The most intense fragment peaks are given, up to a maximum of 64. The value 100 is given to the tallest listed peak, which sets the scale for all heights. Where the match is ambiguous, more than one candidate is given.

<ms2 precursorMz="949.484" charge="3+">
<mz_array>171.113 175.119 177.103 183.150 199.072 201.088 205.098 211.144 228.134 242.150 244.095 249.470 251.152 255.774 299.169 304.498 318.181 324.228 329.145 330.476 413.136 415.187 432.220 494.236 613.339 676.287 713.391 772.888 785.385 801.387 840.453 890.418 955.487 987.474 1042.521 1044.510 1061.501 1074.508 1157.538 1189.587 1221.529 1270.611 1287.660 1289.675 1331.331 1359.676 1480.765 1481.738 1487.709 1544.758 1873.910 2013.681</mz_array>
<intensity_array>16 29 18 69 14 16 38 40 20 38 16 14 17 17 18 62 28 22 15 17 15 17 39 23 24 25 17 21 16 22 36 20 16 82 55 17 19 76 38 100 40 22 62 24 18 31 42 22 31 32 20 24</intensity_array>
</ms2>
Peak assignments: 175.119 (y1); 613.339 (y5); 840.453 (y8); 955.487 (y9); 1042.521 (y10); 1189.587 (y11); 1873.910 (y18); 205.098 (b2); 318.181 (b3); 1359.676 (b13); 1487.709 (b14); 785.385 (y15-NH3^2+); 177.103 (a2); 228.134 (int. GAV); 299.169 (int. VQA)
Hits:
1. GFLQEGDLISAEVQAVFSDGAVSLHTR - 0.90
PTMs: none
Formula: C125H196N34O42
Backbone bonds with an ion: 11 of 26
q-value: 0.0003
From protein: Exosome complex component RRP4 (EXOSC2, Q13868)
Precursor neutral mass: 2845.430 Da

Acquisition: Species: Homo sapiens. The proteins had been digested by trypsin. The measurements were made on Q Exactive HF. Where isotope peaks gave a fragment's charge, it was converted to its singly charged m/z.